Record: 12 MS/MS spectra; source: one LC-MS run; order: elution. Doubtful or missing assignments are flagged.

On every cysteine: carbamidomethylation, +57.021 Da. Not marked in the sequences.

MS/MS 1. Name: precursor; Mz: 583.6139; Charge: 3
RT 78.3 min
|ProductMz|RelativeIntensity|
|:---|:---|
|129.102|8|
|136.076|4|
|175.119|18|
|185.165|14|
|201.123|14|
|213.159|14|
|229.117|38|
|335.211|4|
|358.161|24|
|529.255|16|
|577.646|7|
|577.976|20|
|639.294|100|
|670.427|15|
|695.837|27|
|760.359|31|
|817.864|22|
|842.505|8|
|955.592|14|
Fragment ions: 136.076 = immonium Y, 175.119 = y1, 201.123 = a2, 229.117 = b2, 358.161 = b3, 529.255 = y9++, 639.294 = y11++, 695.837 = y12++, 760.359 = y13++, 817.864 = y14++
First choice: LDEIGYGENAERPER as its M+1 isotope (probable, 90%)
Modifications: none
Theoretical neutral mass: 1746.8173 Da
Matched intensity: 74%
Order not fixed by the main ion series: G5-Y6, G7-E14

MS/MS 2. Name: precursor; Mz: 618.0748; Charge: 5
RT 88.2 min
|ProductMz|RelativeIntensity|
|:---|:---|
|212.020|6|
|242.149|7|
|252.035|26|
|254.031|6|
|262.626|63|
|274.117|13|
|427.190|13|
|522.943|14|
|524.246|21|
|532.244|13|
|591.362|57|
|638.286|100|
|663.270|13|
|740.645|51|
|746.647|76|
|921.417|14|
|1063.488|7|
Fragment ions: 262.626 = y5++, 274.117 = a2, 427.190 = y4, 524.246 = y5, 638.286 = y7, 663.270 = b12++, 746.647 = b20+++
First choice: DWDDDKHSGTPAAQDERPESPIGGPAAEH as its M+1 isotope (uncertain, 60%)

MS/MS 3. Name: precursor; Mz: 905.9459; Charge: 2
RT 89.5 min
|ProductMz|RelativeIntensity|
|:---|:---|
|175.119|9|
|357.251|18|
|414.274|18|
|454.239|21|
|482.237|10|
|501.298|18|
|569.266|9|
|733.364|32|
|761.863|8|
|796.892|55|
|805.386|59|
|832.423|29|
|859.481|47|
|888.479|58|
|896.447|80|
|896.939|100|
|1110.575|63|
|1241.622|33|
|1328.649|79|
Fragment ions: 175.119 = y1, 454.239 = a5, 482.237 = b5, 569.266 = b6, 733.364 = y14++, 805.386 = y16++, 859.481 = y8, 896.447 = prec-H2O++, 896.939 = prec-NH3++, 1110.575 = y11, 1241.622 = y12, 1328.649 = y13
First choice: SISGHSMGGHGALVCALR as its M+1 isotope (probable, 90%)
Modifications: only the fixed ones
Theoretical neutral mass: 1808.8774 Da
Matched intensity: 73%
Order not fixed by the main ion series: S1-I2, S3-G4, G8-H10, G11-L17

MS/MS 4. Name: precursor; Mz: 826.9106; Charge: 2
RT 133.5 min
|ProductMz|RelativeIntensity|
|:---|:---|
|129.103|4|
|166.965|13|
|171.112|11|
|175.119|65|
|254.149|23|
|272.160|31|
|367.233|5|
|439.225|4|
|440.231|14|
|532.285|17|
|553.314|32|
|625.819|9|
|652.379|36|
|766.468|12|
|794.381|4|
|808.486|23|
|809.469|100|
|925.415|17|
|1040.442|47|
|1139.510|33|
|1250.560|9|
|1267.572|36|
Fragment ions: 129.103 = y1-H2O, 171.112 = b2, 254.149 = b3-H2O, 272.160 = b3, 367.233 = b4-H2O, 532.285 = y5, 794.381 = y7, 925.415 = y8, 1040.442 = y9, 1139.510 = y10, 1267.572 = y11
First choice: VATIQVDMFDGRDGK as its M+1 isotope (secure, 99%)
Modifications: none
Theoretical neutral mass: 1650.8036 Da
Matched intensity: 42%
Order not fixed by the main ion series: V1-A2, F9-D10, G11-K15

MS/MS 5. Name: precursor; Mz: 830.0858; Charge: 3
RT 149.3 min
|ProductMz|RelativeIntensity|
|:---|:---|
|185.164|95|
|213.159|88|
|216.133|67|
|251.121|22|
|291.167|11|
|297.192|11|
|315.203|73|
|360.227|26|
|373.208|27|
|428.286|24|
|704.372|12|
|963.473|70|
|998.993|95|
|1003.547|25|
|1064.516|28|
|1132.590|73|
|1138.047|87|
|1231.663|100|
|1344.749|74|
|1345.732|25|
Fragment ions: 185.164 = a2, 213.159 = b2, 360.227 = b3, 373.208 = y3, 963.473 = y18++, 998.993 = y19++, 1064.516 = y20++, 1138.047 = y21++
First choice: IVFMASTEGGVDIEKIAHDTPEK as its M+1 isotope (outside chance, 30%) or IVFMASTEGGVDIEKVAHETPEK as its M+1 isotope (outside chance, 25%)
More than one peptide fits the precursor and some of the fragments.

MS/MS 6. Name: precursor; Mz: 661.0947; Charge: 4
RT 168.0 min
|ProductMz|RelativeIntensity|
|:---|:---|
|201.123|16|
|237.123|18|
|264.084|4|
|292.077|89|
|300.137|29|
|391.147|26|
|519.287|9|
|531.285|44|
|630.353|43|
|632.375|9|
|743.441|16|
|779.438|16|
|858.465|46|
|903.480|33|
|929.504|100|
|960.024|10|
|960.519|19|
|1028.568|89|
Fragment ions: 201.123 = b2, 519.287 = y4, 632.375 = y5, 779.438 = y6, 903.480 = y16++, 960.024 = y17++, 960.519 = y17++ iso1
First choice: VTYTEQLSDDRINLGGVFISEKR as its M+1 isotope (uncertain, 50%) or VTYTEQLSDDRVNLAGVFISEKR as its M+1 isotope (outside chance, 35%)
More than one peptide fits the precursor and some of the fragments.

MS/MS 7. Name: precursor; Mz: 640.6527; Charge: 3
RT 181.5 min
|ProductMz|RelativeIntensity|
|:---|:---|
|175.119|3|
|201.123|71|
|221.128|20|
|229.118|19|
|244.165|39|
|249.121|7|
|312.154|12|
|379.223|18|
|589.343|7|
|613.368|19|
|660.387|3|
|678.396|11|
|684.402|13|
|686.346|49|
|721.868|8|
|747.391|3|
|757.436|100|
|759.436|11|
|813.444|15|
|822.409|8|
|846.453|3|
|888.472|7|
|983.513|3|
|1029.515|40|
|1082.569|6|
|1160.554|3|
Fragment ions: 201.123 = a2, 221.128 = TF-CO internal, 229.118 = b2, 244.165 = y2, 249.121 = TF internal, 312.154 = b3-H2O, 686.346 = y12++, 721.868 = y13++, 747.391 = y6, 846.453 = y7, 983.513 = y8
First choice: DLTFAPGAYHVMLMQPK as its M+1 isotope (probable, 90%)
Modifications: none
Theoretical neutral mass: 1917.9481 Da
Matched intensity: 47%
Order not fixed by the main ion series: D1-L2, T3-F4, P6-Y9, M12-Q15, P16-K17

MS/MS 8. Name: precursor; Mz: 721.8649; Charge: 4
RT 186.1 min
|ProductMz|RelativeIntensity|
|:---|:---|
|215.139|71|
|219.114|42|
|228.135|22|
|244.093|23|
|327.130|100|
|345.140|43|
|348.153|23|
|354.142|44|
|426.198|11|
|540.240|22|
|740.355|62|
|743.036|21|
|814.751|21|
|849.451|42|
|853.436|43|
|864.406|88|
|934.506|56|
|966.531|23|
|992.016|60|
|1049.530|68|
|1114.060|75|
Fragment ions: 215.139 = TL internal, 228.135 = GIG internal, 244.093 = b3, 327.130 = b4-H2O, 345.140 = b4, 426.198 = b5-H2O, 743.036 = y21+++, 849.451 = y16++, 934.506 = y18++, 992.016 = y19++, 1049.530 = y20++, 1114.060 = y21++
First choice: DAGTVTLEDN[Deamidated]GIGMSREDVIAHLGTIAK (probable, 90%)
Modifications: deamidation on N10
Theoretical neutral mass: 2883.4284 Da
Matched intensity: 62%
Order not fixed by the main ion series: D1-G3, V5-L7, G11-I12, G13-K28

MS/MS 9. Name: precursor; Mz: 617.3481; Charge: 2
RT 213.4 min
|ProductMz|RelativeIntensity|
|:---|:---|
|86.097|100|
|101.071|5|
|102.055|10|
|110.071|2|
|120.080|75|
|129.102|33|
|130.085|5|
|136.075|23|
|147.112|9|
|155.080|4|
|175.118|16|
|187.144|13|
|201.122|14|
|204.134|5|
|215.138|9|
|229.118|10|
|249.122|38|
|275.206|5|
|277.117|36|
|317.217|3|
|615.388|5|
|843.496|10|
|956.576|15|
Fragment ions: 86.097 = immonium L/I, 101.071 = immonium Q, 102.055 = immonium E, 120.080 = immonium F, 129.102 = y1-H2O, 130.085 = y1-NH3, 147.112 = y1, 201.122 = LD-CO internal, 204.134 = y2, 229.118 = LD internal, 249.122 = a2, 277.117 = b2, 317.217 = y3, 615.388 = y6, 843.496 = y8, 956.576 = y9
First choice: FELDLAQVLGK as its M+1 isotope (secure, 99%)
Modifications: none
Theoretical neutral mass: 1231.6812 Da
Matched intensity: 84%
Order not fixed by the main ion series: F1-E2, D4-L5, A6-V8

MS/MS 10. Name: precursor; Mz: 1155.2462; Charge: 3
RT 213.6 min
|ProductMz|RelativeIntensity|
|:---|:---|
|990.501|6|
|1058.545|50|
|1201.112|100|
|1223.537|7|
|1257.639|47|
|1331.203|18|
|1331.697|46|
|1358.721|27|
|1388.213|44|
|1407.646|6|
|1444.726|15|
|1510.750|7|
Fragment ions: 1058.545 = y19++, 1201.112 = y22++, 1223.537 = y10, 1257.639 = y23++, 1331.203 = y24++, 1331.697 = y24++ iso1, 1388.213 = y25++, 1407.646 = y12, 1444.726 = b14
First choice: VGESAMLNFIGEVPAVDKVVAIGDCHLHHYGK as its M+1 isotope (probable, 90%)
Modifications: only the fixed ones
Theoretical neutral mass: 3461.7224 Da
Matched intensity: 89%
Order not fixed by the main ion series: V1-L7, G11-V13, A15-V20, A21-I22, G23-K32

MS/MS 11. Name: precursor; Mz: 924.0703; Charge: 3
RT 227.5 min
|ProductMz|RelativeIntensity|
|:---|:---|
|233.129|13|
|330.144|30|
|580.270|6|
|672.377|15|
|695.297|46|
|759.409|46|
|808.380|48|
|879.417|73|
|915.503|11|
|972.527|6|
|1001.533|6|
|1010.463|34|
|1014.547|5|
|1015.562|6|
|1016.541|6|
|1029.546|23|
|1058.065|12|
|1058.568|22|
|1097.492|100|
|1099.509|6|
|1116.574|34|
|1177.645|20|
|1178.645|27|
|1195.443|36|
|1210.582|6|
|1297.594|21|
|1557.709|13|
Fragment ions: 580.270 = y4, 695.297 = y5, 808.380 = y6, 879.417 = y7, 1010.463 = y8, 1097.492 = y9, 1210.582 = y10, 1297.594 = y11, 1557.709 = y13
First choice: M[Oxidation]WSAACSSGQEPYSISMAIDEFER as its M+2 isotope (probable, 90%)
Modifications: oxidation on M1
Theoretical neutral mass: 2767.1564 Da
Matched intensity: 52%
Order not fixed by the main ion series: M1-E11, P12-Y13, E21-R24

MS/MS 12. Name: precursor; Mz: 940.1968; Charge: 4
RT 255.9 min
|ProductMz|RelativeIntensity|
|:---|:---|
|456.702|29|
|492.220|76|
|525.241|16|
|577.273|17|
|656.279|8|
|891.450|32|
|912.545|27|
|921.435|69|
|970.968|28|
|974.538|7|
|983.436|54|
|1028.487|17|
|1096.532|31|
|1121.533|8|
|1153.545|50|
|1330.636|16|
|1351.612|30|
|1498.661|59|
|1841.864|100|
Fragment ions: 456.702 = b9++, 492.220 = b10++, 525.241 = b6, 577.273 = b12++, 656.279 = b7, 891.450 = y7, 921.435 = y16++, 970.968 = y17++, 983.436 = b10, 1028.487 = y18++, 1096.532 = b11, 1153.545 = b12, 1330.636 = y24++, 1351.612 = y12, 1498.661 = y13, 1841.864 = y16
First choice: HSVGSGMQQALGYAEALDVPFVFSSNGDGFLFHDR as its M+2 isotope (probable, 90%)
Modifications: none
Theoretical neutral mass: 3754.7474 Da
Matched intensity: 94%
Order not fixed by the main ion series: H1-G6, Y13-L17, P20-V22, S24-D28, G29-R35

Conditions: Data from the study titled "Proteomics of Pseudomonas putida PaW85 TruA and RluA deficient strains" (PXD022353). Species of origin: Pseudomonas putida KT2440. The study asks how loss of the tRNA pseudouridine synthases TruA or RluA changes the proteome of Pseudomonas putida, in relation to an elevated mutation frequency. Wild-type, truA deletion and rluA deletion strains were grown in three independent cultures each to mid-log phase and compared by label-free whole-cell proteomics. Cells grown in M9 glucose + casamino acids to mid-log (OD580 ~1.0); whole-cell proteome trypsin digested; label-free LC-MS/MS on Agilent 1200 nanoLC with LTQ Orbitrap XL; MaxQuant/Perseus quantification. Sample details: strain: PaW85 (KT2440 isogenic); material: whole cells; genotype: wild type; medium: M9 glucose + casamino acids; time: mid-log phase. Protease: trypsin. Data acquired on LTQ Orbitrap XL.